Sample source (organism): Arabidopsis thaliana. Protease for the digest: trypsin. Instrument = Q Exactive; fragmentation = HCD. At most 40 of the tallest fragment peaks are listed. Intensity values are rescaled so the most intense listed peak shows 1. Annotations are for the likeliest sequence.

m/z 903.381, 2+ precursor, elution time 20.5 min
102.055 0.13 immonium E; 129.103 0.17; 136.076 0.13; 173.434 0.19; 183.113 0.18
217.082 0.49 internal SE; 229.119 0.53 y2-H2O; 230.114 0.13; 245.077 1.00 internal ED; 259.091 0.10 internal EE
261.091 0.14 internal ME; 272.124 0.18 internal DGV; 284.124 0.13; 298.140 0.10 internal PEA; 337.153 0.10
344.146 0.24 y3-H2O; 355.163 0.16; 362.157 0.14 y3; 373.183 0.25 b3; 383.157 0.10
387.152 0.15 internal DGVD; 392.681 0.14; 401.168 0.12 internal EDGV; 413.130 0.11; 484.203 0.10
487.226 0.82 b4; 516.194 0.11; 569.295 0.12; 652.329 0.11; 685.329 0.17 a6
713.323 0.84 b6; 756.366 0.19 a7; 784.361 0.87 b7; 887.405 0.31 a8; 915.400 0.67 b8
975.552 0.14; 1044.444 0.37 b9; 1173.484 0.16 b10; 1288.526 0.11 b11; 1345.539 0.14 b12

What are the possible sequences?
RSENPEAMEEDGVDEV, probability 0.99